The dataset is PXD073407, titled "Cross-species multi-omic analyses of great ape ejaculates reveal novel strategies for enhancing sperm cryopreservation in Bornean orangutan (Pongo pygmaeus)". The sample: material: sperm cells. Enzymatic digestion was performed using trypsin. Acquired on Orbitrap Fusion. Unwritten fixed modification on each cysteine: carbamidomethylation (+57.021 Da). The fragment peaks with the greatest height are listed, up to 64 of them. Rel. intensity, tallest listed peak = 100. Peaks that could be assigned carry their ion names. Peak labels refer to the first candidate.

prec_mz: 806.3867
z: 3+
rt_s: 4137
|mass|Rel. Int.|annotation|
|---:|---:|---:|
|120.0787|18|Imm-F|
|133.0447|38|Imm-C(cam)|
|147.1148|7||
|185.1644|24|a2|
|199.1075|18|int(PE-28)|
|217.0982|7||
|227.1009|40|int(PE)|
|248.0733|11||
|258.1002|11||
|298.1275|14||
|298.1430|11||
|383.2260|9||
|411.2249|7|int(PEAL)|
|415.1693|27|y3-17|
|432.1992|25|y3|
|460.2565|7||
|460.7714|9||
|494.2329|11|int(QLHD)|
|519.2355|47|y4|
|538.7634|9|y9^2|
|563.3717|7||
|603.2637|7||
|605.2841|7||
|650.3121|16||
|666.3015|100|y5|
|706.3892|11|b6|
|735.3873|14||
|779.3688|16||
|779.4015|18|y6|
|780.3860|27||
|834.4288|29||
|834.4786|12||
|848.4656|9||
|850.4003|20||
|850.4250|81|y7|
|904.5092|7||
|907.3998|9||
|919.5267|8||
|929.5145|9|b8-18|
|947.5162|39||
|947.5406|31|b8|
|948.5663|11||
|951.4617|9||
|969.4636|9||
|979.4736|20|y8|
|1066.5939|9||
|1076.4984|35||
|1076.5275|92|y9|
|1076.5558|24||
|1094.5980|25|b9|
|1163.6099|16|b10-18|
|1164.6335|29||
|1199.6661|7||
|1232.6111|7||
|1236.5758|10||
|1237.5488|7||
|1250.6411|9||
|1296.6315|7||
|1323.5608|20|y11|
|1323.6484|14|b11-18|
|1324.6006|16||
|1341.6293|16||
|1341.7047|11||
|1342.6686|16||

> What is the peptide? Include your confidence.
VIQLHDQLFSCPEALFSPCR - confident

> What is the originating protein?
Actin related protein M1 (ACTRT3, H2QNP8, Pan troglodytes), residues 244 to 263.